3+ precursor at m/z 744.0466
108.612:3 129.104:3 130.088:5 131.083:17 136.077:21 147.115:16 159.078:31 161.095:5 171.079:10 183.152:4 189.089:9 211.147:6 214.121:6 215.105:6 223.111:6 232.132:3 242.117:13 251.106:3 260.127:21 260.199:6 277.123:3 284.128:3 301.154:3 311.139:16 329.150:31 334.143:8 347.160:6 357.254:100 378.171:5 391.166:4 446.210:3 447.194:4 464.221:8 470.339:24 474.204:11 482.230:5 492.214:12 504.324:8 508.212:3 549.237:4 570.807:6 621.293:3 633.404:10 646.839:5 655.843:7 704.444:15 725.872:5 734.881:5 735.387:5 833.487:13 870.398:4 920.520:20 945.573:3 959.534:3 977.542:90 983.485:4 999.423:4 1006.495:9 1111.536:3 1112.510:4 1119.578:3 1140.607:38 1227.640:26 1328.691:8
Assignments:
  147.115 y1
  260.199 y2
  504.324 y4
  1006.495 y9
  1119.578 y10
  870.398 b9
  983.485 b10
  1111.536 b11
  129.104 y1-H2O
  130.088 y1-NH3
  136.077 imm(Y)
Call: YQGAGHNAAIQIGSQDDPFIK [85%]
Matched intensity: 11%; Peptide ends: one end was not made by the enzyme

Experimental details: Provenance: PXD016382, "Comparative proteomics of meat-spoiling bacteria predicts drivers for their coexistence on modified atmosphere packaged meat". Sample details: material: bacterial cells; medium: meat simulation medium; time: exponential growth phase. Enzyme: trypsin. Acquisition: HCD on Q Exactive HF-X.